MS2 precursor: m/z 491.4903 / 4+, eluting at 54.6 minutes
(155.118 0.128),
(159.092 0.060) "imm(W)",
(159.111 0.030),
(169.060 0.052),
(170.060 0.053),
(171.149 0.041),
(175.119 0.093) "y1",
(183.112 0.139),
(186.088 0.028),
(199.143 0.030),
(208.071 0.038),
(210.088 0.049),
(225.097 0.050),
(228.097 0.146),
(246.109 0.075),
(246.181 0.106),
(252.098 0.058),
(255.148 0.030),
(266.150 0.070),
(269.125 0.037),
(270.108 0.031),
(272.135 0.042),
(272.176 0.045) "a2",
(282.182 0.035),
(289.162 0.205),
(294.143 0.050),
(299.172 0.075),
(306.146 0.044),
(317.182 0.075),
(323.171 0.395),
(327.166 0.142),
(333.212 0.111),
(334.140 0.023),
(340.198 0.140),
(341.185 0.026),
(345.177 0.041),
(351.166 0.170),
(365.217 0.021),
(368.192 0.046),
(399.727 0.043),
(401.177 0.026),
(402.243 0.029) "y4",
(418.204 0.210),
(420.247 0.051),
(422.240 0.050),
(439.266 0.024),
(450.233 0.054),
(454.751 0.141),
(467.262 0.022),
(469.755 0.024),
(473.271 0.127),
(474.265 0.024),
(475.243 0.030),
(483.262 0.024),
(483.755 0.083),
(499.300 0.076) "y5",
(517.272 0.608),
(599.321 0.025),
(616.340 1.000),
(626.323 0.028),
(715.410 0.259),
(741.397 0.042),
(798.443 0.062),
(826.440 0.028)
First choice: WIFATHTHMDHSPGAVR
Probability correct: 0.60
Measured neutral mass: 1961.932 Da

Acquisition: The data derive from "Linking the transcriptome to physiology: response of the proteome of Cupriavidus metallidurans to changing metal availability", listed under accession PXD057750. Sample origin: Cupriavidus metallidurans CH34. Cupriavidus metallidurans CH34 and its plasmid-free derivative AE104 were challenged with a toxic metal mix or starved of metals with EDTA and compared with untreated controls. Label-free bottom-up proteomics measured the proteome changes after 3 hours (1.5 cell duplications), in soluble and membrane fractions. Sample conditions: medium: Tris-buffered mineral salt medium with sodium gluconate. Cleaved with trypsin. Setup: Orbitrap Exploris 480, HCD.